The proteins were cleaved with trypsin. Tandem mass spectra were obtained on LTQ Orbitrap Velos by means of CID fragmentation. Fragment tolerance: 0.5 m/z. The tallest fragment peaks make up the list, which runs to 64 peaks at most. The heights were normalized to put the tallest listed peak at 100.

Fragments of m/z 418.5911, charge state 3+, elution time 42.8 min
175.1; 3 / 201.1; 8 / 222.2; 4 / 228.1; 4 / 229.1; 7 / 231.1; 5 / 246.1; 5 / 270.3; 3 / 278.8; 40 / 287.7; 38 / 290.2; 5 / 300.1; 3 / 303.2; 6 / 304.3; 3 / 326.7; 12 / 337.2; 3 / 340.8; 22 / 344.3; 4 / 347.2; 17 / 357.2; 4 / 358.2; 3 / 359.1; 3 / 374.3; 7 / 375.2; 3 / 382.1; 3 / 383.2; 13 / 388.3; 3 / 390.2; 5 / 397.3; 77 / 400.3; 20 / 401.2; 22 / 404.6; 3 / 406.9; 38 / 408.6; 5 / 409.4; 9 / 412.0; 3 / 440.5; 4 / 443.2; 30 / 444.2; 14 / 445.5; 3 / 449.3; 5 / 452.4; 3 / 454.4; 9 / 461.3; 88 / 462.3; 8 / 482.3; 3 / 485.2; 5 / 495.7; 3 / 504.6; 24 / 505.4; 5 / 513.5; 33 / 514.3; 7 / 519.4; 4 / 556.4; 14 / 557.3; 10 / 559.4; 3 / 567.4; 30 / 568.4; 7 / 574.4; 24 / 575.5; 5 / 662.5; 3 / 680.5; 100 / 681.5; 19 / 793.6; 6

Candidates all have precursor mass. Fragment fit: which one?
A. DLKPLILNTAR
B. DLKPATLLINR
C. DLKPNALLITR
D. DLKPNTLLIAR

DLKPLILNTAR, option A.

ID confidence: almost certain
Fragment assignments: 175.1: y1 | 246.1: y2 | 347.2: y3 | 461.3: y4 | 574.4: y5 | 287.7: y5(2+) | 344.3: y6(2+) | 401.2: y7(2+) | 449.3: y8(2+) | 513.5: y9(2+) | 357.2: b3 | 567.4: b5 | 680.5: b6 | 340.8: b6(2+) | 793.6: b7 | 397.3: b7(2+) | 454.4: b8(2+) | 443.2: y4-18 | 556.4: y5-18 | 278.8: y5-18(2+) | 201.1: a2 | 504.6: b9(2+) or y9-18(2+) | 462.3: y4 13C | 568.4: b5 13C | 575.5: y5 13C | 681.5: b6 13C